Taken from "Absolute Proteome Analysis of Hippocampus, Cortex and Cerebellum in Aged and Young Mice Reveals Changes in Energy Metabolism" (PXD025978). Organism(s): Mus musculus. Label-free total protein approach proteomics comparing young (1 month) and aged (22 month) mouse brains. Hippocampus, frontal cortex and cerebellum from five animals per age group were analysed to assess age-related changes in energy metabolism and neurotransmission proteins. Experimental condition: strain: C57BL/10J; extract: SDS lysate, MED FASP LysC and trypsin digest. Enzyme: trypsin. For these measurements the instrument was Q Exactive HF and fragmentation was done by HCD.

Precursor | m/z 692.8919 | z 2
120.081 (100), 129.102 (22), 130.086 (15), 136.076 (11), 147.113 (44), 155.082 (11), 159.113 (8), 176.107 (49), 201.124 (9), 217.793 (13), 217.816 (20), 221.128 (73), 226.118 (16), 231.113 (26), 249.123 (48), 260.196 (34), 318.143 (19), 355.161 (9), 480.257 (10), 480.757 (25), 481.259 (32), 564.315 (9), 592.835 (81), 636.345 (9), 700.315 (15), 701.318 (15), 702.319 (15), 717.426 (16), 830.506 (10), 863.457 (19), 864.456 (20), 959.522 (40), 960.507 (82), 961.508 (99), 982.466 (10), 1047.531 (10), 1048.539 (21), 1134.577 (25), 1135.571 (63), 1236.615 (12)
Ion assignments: 147.113 is y1 +K, 717.426 is y6, 830.506 is y7 +L, 592.835 is y10²⁺ +PQE, 636.345 is y11²⁺ +S, 201.124 is b2 +LS, 129.102 is y1-H2O, 130.086 is y1-NH3
ID: LSPQELTALREK - very likely, 90%
Mods: none; Elemental formula: C60H105N17O20; Mass error: -2.1 ppm; Backbone bonds with an ion: 5 of 11; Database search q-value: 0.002; Neutral mass: 1383.769 Da